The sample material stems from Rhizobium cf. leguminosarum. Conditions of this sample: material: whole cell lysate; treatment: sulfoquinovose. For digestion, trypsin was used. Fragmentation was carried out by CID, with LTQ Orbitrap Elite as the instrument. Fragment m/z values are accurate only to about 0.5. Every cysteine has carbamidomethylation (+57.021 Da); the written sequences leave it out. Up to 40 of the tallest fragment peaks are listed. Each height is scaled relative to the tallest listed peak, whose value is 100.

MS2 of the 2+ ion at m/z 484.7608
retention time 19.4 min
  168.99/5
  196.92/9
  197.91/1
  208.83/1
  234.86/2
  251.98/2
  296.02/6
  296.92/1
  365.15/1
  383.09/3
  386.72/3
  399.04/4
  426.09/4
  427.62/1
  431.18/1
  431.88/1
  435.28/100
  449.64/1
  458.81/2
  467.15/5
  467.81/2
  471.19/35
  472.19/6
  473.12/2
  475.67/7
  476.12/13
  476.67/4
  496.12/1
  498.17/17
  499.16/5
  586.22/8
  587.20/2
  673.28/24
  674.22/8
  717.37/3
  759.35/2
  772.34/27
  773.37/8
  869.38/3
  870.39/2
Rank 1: VPVSDPQAR
Match probability: 99%
PTMs: none; Formula: C41H69N13O14; Monoisotopic mass: 967.5087 Da; Precursor error: -1.7 ppm
Marked peaks: 168.99 is a2, 196.92 is b2, 296.02 is b3, 365.15 is b4-H2O, 383.09 is b4, 386.72 is y7²⁺, 435.28 is y8²⁺, 471.19 is y4, 472.19 is y4 isotope, 475.67 is precursor-H2O²⁺, 498.17 is b5, 499.16 is b5 isotope, 586.22 is y5, 587.20 is y5 isotope, 673.28 is y6, 674.22 is y6 isotope, 772.34 is y7, 773.37 is y7 isotope, 869.38 is y8, 870.39 is y8 isotope